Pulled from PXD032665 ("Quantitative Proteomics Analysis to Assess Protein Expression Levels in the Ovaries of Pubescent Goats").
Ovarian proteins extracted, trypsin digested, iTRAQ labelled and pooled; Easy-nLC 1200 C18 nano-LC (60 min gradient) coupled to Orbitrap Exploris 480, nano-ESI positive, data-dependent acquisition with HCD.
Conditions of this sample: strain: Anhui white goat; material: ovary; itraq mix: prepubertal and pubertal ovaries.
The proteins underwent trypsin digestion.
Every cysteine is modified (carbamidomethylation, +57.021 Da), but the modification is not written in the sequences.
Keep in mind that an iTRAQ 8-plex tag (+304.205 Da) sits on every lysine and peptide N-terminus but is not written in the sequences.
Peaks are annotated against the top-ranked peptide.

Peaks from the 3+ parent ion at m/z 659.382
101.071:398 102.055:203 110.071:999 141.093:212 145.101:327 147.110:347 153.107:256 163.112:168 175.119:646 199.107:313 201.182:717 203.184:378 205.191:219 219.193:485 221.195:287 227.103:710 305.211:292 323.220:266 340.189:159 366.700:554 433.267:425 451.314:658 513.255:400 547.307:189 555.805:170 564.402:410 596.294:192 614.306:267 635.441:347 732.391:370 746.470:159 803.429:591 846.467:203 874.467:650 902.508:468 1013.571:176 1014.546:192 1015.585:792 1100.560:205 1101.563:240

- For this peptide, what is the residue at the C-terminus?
  Lysine, written K.

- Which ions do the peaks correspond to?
  101.07 [imm. Q], 102.06 [imm. E], 305.21 [cleaved tag], 433.27 [b1+], 451.31 [y1+], 547.31 [b2+], 564.40 [y2+], 635.44 [y3+], 732.39 [b4+], 746.47 [y4-NH3+], 803.43 [b5+], 846.47 [a6+], 874.47 [b6+], 1100.56 [b8+], 1101.56 [b8+ isotope]

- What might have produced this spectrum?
  QNQGAAPEIQALK
Certainty: confident